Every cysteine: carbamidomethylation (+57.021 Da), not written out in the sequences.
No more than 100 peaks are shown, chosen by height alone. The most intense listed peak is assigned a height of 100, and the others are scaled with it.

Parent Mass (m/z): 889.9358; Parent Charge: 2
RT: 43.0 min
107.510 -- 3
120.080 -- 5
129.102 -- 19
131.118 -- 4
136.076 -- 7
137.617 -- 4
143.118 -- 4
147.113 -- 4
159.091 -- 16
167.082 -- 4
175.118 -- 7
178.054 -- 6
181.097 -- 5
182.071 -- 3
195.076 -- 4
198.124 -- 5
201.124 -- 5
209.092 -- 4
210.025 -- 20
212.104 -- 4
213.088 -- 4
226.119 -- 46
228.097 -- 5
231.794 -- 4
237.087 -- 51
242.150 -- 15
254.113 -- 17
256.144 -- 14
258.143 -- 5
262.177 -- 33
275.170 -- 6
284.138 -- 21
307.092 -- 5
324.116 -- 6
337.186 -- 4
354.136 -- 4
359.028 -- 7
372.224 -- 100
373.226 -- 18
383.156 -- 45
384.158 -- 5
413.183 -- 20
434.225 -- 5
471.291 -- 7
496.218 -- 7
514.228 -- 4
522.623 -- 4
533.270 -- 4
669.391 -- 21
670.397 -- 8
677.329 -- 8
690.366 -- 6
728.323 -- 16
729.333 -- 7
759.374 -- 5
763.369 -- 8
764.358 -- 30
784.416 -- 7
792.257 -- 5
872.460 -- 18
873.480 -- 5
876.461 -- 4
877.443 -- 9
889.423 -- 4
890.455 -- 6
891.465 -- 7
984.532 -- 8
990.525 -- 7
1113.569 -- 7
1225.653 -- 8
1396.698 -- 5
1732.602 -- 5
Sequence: (ac)-NPEPWETVDPTVPQK
Probability: 0.99
PTMs: acetylation on the N-terminus
Theoretical neutral mass: 1777.8523 Da
Precursor mass error: +2.7 ppm
Bonds covered: 10 of 14
Protein: Normal mucosa of esophagus-specific gene 1 protein (NMES1, Q9C002)
Precursor neutral mass: 1777.857 Da
Assignments: 129.102 y1-H2O, 147.113 y1, 159.091 imm W, 201.124 internal TV, 213.088 internal DP, 226.119 a2, 237.087 b2-NH3, 254.113 b2, 256.144 internal PW-CO, 258.143 y2-NH3, 275.170 y2, 284.138 internal PW, 372.224 y3, 373.226 y3 13C, 383.156 b3, 384.158 b3 13C, 413.183 internal EPW, 471.291 y4, 514.228 internal PWET, 669.391 y6, 670.397 y6 13C, 728.323 internal PWETVD, 729.333 internal PWETVD 13C, 763.369 y13^2+, 784.416 y7, 984.532 y9, 1113.569 y10, 1396.698 y12

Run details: The material is from Homo sapiens. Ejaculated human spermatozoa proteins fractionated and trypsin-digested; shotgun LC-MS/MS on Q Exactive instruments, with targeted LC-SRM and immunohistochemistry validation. Enzymatic digestion was performed using trypsin. Note that fragmentation was by HCD.